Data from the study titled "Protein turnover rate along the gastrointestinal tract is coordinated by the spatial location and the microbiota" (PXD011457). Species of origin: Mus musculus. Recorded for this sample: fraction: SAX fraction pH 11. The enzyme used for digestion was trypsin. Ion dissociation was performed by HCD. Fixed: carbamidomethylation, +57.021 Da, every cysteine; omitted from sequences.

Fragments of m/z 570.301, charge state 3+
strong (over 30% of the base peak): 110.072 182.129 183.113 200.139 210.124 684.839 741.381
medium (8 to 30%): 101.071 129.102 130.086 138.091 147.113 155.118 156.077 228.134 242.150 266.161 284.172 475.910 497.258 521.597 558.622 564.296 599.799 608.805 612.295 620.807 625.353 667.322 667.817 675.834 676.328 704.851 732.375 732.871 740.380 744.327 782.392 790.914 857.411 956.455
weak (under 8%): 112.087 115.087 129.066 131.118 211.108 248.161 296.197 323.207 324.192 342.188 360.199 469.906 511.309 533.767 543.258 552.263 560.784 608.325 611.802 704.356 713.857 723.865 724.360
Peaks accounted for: 147.113 y1; 284.172 y2; 511.309 y4; 625.353 y5; 740.380 y6; 956.455 y8; 620.807 y10++; 684.839 y11++; 741.381 y12++; 790.914 y13++; 228.134 b2; 599.799 b10++; 129.102 y1-H2O; 130.086 y1-NH3; 266.161 y2-H2O; 608.325 y5-NH3; 611.802 y10-H2O++; 612.295 y10-NH3++; 675.834 y11-H2O++; 676.328 y11-NH3++; 732.375 y12-H2O++; 732.871 y12-NH3++; 210.124 b2-H2O; 211.108 b2-NH3; 323.207 b3-H2O; 324.192 b3-NH3; 533.767 b9-H2O++; 704.356 b12-H2O++; 704.851 b12-NH3++; 101.071 a1; 200.139 a2; 564.296 prec-H2O+++; 242.150 int IQ; 342.188 int NAR; 110.072 immonium H; 112.087 immonium R-NH3
Putative peptide: QVIQQRSEDNARHK - 99%
Mods: none
Elemental formula: C69H117N27O24
Calculated mass: 1707.8765 Da
Intensity explained: 62%
Bond coverage: 10 of 13
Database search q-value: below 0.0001
Protein: Desmoplakin (Dsp, E9Q557)
Species: Mus musculus
Measured neutral mass: 1707.881 Da
Order taken from the database: Q5-R6, S7-E8, A11-R12